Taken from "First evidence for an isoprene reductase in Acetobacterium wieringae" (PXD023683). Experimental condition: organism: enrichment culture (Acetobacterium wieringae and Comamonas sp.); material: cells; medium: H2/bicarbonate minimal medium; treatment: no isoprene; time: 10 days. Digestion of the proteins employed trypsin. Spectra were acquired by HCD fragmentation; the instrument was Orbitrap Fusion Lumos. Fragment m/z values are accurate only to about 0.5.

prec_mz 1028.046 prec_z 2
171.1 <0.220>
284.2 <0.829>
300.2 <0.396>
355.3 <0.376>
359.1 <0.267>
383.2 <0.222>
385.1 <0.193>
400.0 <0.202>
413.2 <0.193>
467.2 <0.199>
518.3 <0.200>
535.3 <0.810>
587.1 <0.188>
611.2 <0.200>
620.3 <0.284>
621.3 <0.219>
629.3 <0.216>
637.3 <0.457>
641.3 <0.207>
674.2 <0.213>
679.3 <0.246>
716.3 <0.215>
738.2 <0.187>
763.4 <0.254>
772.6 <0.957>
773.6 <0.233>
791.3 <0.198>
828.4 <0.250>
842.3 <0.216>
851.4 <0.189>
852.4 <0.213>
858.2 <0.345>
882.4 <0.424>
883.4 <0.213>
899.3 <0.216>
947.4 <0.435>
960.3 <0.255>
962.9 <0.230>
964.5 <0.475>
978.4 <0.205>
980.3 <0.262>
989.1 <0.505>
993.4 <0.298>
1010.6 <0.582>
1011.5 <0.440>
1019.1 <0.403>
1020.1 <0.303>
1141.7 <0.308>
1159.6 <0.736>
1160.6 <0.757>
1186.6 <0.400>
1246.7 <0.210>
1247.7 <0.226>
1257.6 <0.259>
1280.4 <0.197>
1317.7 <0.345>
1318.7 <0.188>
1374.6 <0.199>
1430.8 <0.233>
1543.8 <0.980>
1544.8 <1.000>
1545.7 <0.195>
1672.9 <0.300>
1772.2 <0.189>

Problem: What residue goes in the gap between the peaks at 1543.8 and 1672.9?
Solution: The gap comes to 129.1. The residue that fits is glutamate (E), residue mass 129.0.

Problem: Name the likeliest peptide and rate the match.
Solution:
1) IVAVEPEASPVLSGGNPGPHK 99%

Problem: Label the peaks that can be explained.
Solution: [(535.3, "y5"), (763.4, "y8"), (1159.6, "y12"), (1246.7, "y13"), (1317.7, "y14"), (1543.8, "y16"), (772.6, "y16^2"), (1672.9, "y17"), (383.2, "b4"), (993.4, "b10"), (518.3, "y5-NH3"), (355.3, "a4"), (284.2, "y2 or b3"), (1019.1, "precursor-H2O^2"), (1318.7, "y14 iso1"), (1544.8, "y16 iso1")]